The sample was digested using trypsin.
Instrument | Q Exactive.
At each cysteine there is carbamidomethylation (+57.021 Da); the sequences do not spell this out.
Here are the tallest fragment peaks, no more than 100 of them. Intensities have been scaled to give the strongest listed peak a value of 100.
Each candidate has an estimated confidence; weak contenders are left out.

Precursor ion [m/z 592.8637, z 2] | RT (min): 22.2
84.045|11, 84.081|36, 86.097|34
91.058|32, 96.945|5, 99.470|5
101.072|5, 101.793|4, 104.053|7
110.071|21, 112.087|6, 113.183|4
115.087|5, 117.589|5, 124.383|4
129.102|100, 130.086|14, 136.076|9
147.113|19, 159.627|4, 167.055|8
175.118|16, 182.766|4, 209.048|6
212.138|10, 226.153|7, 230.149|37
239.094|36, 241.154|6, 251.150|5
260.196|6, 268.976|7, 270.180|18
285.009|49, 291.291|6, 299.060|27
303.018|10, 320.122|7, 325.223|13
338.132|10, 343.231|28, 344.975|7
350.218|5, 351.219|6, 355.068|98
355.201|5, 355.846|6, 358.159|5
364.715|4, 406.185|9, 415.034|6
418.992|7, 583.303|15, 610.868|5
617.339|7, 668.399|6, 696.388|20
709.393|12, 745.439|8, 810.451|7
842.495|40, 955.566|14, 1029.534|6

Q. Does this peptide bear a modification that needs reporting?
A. Modifications to report: none.

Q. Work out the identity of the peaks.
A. y1 (147.113), y2 (260.196), y5 (617.339), y6 (745.439), y7 (842.495), y8 (955.566), b2 (230.149), b3 (343.231), y1-18 (129.102), y1-17 (130.086), y6-17^2+ (364.715), b2-18 (212.138), b3-18 (325.223), internal-DEL (358.159), internal-PKDEL (583.303), internal-PKDELL (696.388), imm(E-18) (84.045), imm(K-17) (84.081), imm(L/I) (86.097)

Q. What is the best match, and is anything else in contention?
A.
1. TKLPKDELLK (very high)

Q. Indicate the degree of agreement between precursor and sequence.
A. The m/z calculates to 592.8661, so the error is -4.0 ppm.